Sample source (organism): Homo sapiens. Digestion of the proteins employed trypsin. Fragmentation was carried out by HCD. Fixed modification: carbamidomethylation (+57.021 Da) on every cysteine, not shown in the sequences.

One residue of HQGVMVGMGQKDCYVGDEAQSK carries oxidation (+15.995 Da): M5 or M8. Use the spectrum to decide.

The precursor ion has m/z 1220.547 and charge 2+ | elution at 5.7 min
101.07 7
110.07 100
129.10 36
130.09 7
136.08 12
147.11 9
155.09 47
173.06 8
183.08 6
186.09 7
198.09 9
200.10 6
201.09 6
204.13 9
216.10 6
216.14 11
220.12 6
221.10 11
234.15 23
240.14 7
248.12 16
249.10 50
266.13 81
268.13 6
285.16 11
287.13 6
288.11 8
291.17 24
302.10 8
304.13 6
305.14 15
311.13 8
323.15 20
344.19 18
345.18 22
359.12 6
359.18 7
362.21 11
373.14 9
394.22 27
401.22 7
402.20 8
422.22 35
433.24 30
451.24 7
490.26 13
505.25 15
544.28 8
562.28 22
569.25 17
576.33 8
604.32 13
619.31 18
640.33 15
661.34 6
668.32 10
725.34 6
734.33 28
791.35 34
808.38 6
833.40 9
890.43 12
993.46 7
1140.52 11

Localization to M5 is in line with b5 at 569.25, b6 at 668.32 and b7 at 725.34; localization to M8 is not. The modification sits at M5, so the peptide is HQGVM(+15.99)VGMGQKDCYVGDEAQSK.

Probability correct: 90%
Peak annotations: {"y1": 147.11, "y2": 234.15, "y3": 362.21, "y4": 433.24, "y5": 562.28, "y7": 734.33, "y8": 833.40, "b2": 266.13, "b3": 323.15, "b4": 422.22, "b5": 569.25, "b6": 668.32, "b7": 725.34, "y1-H2O": 129.10, "y1-NH3": 130.09, "y2-H2O": 216.14, "y3-H2O": 344.19, "y3-NH3": 345.18, "y5-H2O": 544.28, "b2-H2O": 248.12, "b2-NH3": 249.10, "b3-H2O": 305.14, "b5-CH4SO": 505.25, "b6-CH4SO": 604.32, "b7-CH4SO": 661.34, "a4": 394.22, "a6": 640.33, "int(GD)": 173.06, "int(EA-H2O)": 183.08, "int(QG)": 186.09, "int(QS-H2O)": 198.09, "int(AQ)": 200.10, "int(EA)": 201.09, "int(QS)": 216.10, "int(QGV)": 285.16, "int(GDE)": 302.10, "int(GVM(+15.99))": 304.13, "int(GDEA)": 373.14, "Imm-Q": 101.07, "Imm-H": 110.07, "Imm-Y": 136.08}